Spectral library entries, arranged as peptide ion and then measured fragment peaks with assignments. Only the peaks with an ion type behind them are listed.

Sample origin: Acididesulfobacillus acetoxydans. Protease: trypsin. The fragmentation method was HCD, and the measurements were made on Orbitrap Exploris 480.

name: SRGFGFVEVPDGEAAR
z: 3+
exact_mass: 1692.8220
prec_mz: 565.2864
masses: [102.056, 120.081, 175.120, 349.173, 358.174, 448.236, 503.260, 618.288, 652.322, 715.340, 751.391, 852.444, 880.438]
heights: [145, 891, 166, 81, 571, 101, 368, 286, 320, 1000, 187, 107, 772]
label: ["Imm-E", "Imm-F", "y1", "y7-H2O^2+", "y7^2+", "b4", "y5", "y6", "b6", "y7", "b7", "a8", "b8"]
Match confidence: 99%

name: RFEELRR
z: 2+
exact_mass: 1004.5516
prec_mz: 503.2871
masses: [112.087, 157.109, 158.093, 175.120, 416.229, 416.725, 425.235, 433.223, 444.308, 494.280, 494.774, 528.279, 534.266, 562.263, 573.344, 647.351, 675.353, 814.426, 831.449, 849.464]
heights: [53, 101, 28, 572, 49, 40, 451, 28, 31, 560, 1000, 18, 14, 80, 20, 16, 37, 53, 266, 89]
label: ["Imm-R-NH3", "y1-H2O", "y1-NH3", "y1", "b6^2+", "y6-NH3^2+", "y6^2+", "b3", "y3", "prec-H2O^2+", "prec-NH3^2+", "internal-EELR", "a4", "b4", "y4", "a5", "b5", "b6-NH3", "b6", "y6"]
Match confidence: 90%

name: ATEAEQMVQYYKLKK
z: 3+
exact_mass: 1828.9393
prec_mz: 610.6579
masses: [101.072, 102.056, 104.053, 129.103, 130.087, 136.077, 145.098, 147.114, 155.082, 173.093, 183.078, 201.088, 203.104, 231.099, 258.110, 275.208, 284.126, 302.138, 329.147, 373.178, 388.294, 460.188, 516.391, 535.328, 600.846, 656.367, 664.874, 679.454, 720.895, 729.399, 743.308, 764.919, 820.432, 829.440, 842.520, 879.964, 953.561, 970.577, 1069.643, 1200.693, 1328.747]
heights: [184, 465, 270, 754, 105, 185, 989, 309, 543, 802, 122, 218, 216, 217, 173, 220, 295, 192, 256, 103, 145, 111, 125, 150, 232, 407, 238, 190, 140, 394, 106, 1000, 414, 898, 380, 140, 148, 567, 424, 309, 125]
label: ["Imm-Q", "Imm-E", "Imm-M", "y1-H2O", "y1-NH3", "Imm-Y", "a2", "y1", "b2-H2O", "b2", "internal-EA-H2O", "internal-EA", "internal-TE-CO", "internal-TE", "internal-EQ", "y2", "b3-H2O", "b3", "internal-AEQ", "b4", "y3", "internal-AEQM", "y4", "y8^2+", "y9^2+", "y10-NH3^2+", "y10^2+", "y5", "y11-NH3^2+", "y11^2+", "b7-H2O", "y12^2+", "y13-H2O^2+", "y13^2+", "y6", "y14^2+", "y7-NH3", "y7", "y8", "y9", "y10"]
Match confidence: 99%